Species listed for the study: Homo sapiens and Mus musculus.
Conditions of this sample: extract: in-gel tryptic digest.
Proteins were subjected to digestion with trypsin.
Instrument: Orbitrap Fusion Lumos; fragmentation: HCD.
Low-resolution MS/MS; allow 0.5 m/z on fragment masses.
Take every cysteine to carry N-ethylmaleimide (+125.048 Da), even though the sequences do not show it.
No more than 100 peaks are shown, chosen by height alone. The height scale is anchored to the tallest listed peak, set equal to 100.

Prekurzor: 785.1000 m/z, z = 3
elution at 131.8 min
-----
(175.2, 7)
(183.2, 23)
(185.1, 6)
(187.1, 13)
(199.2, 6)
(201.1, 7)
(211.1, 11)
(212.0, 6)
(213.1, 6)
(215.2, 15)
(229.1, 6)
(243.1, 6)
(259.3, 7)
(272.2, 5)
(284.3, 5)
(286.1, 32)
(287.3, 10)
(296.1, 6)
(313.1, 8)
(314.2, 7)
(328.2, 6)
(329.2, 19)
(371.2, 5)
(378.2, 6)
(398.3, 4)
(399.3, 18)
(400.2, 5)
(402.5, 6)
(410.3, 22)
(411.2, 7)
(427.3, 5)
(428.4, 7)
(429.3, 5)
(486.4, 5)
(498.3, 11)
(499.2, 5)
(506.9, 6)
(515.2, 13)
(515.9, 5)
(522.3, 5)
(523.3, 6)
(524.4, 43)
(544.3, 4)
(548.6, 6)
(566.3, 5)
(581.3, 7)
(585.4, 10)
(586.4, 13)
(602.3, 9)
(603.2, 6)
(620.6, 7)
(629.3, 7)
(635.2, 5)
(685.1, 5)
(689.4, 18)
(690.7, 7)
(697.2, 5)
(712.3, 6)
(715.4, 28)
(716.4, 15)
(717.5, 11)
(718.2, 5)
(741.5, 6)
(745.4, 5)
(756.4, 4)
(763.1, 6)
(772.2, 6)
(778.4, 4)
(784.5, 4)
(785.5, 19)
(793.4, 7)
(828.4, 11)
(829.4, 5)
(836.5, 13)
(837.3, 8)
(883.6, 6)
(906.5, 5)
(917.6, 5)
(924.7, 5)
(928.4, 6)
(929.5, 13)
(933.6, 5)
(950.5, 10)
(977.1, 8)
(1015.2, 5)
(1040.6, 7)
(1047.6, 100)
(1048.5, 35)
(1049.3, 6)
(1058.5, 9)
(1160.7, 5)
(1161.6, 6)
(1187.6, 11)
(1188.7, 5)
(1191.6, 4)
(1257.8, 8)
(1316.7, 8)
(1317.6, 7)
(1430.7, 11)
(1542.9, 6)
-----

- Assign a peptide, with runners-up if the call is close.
  - DVALVLTVLLEEETLEASVGPR, high, 99%

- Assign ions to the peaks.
  175.2 = y1+; 187.1 = a2+; 272.2 = y2+; 286.1 = b3+; 329.2 = y3+; 399.3 = b4+; 400.2 = b4+ isotope; 410.3 = y4-H2O+; 411.2 = y4-H2O+ isotope; 428.4 = y4+; 498.3 = b5+; 499.2 = b5+ isotope; 515.2 = y5+; 585.4 = y11-H2O++; 586.4 = y6+; 712.3 = b7+; 715.4 = y7+; 716.4 = y7+ isotope; 772.2 = y14++; 828.4 = y8+; 829.4 = y8+ isotope; 906.5 = b9-H2O+; 924.7 = b9+; 929.5 = y9+; 1040.6 = y10-H2O+; 1058.5 = y10+; 1187.6 = y11+; 1188.7 = y11+ isotope; 1316.7 = y12+; 1317.6 = y12+ isotope; 1542.9 = y14+

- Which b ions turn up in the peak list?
  b3, b4, b5, b7 and b9.

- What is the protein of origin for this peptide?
  Torsin-1A-interacting protein 2 (TOR1AIP2, Q8NFQ8, Homo sapiens), residues 391 to 412.

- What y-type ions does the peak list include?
  y1, y2, y3, y4, y5, y6, y7, y8, y9, y10, y11, y12 and y14.